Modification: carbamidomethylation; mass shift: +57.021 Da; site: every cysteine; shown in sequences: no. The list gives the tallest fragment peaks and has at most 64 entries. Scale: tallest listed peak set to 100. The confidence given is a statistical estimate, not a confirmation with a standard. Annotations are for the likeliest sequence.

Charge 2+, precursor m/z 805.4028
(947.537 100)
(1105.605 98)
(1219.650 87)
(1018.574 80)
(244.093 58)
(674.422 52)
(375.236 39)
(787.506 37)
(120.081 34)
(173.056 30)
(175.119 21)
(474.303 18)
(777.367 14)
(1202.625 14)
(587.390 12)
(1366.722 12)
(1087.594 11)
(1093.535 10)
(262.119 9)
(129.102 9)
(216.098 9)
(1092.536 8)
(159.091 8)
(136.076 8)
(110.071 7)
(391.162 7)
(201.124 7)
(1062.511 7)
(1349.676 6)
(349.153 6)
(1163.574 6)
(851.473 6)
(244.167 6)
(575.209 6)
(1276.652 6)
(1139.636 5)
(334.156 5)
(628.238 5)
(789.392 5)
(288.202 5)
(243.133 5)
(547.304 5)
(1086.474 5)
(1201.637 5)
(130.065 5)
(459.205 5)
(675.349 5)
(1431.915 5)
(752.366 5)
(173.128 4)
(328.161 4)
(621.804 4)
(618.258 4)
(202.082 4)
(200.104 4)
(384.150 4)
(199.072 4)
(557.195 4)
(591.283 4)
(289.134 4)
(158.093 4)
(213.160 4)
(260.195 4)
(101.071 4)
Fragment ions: {"y1": 175.119, "y2": 288.202, "y3": 375.236, "y4": 474.303, "y5": 587.390, "y6": 674.422, "y7": 787.506, "y8": 947.537, "y9": 1018.574, "y10": 1105.605, "y11": 1219.650, "y12": 1366.722, "b2": 173.056, "b3": 244.093, "b4": 391.162, "y1-NH3": 158.093, "y10-H2O": 1087.594, "y11-H2O": 1201.637, "y11-NH3": 1202.625, "y12-NH3^2": 675.349, "b6-NH3": 575.209, "a3": 216.098, "LS-CO internal": 173.128, "LS internal": 201.124, "NS internal": 202.082, "LV internal": 213.160, "FN internal": 262.119, "FNS internal": 349.153, "imm F": 120.081}
First choice: DGAFNSACLSLVSLR
Match confidence: 99%
Molecular formula: C68H112N20O23S | Mass error: -1.2 ppm | Matched intensity: 79% | From protein: Zinc finger (CCCH type) motif-containing protein (TGME49_202900, S8F973) | Organism: Toxoplasma gondii | Observed mass: 1608.791 Da

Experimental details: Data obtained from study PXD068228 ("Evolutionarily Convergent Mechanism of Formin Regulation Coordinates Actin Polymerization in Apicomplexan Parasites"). The sample was taken from Toxoplasma gondii ME49. Experimental condition: strain: ME49; extract: in-gel tryptic digest. Proteins were subjected to digestion with trypsin. Acquired on Orbitrap Eclipse.